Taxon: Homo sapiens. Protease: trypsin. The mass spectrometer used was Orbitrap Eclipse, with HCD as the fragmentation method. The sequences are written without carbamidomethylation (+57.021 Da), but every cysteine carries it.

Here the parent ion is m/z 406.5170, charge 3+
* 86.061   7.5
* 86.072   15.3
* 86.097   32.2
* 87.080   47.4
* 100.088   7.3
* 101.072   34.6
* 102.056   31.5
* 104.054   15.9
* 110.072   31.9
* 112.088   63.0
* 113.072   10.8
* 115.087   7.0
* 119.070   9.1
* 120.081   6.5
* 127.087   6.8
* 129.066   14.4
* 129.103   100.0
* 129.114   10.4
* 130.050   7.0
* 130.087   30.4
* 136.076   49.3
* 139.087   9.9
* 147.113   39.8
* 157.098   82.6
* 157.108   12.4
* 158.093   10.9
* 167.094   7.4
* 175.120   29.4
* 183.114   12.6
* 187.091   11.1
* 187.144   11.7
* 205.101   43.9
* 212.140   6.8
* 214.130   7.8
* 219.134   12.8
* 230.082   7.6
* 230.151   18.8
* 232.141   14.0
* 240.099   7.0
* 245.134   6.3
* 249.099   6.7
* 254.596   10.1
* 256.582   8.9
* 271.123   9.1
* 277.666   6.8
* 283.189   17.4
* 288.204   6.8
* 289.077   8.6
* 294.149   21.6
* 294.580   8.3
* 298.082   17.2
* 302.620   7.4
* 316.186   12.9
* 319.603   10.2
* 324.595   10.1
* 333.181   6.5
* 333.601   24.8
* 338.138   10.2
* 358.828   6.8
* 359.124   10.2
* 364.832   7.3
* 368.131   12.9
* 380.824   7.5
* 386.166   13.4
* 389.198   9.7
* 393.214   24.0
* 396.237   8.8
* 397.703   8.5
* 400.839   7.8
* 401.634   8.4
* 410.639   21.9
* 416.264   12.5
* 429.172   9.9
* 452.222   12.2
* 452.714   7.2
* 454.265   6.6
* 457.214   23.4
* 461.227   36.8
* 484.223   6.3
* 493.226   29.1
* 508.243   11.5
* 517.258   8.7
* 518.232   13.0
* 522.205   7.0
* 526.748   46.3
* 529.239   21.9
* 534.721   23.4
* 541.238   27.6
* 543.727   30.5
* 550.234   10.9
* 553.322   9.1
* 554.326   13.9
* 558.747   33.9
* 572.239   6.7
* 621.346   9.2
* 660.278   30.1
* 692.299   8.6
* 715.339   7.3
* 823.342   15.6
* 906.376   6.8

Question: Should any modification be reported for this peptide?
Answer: Yes (oxidation on M8).

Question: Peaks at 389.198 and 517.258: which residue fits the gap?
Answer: The spacing comes out at 128.060. That corresponds to glutamine (Q), residue mass 128.059.

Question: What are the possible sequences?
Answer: TMRQEDYM[+15.9949]K
ID confidence: almost certain

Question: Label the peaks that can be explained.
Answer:
imm Q 101.072
imm E 102.056
imm M 104.054
imm R-NH3 112.088
y1-H2O 129.103
imm R 129.114
y1-NH3 130.087
imm Y 136.076
y1 147.113
a2 205.101
y2-CH4SO 230.151
y2 294.149
b3 389.198
y3-CH4SO 393.214
precursor-NH3^3 400.839
y3 457.214
y7-CH4SO^2 461.227
y7-H2O^2 484.223
y7^2 493.226
y4-CH4SO 508.243
b4 517.258
y8-CH4SO^2 526.748
y8-NH3^2 550.234
y8^2 558.747
y4 572.239
b7-H2O 906.376

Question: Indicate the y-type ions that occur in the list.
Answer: y1, y2, y3, y4, y7 and y8.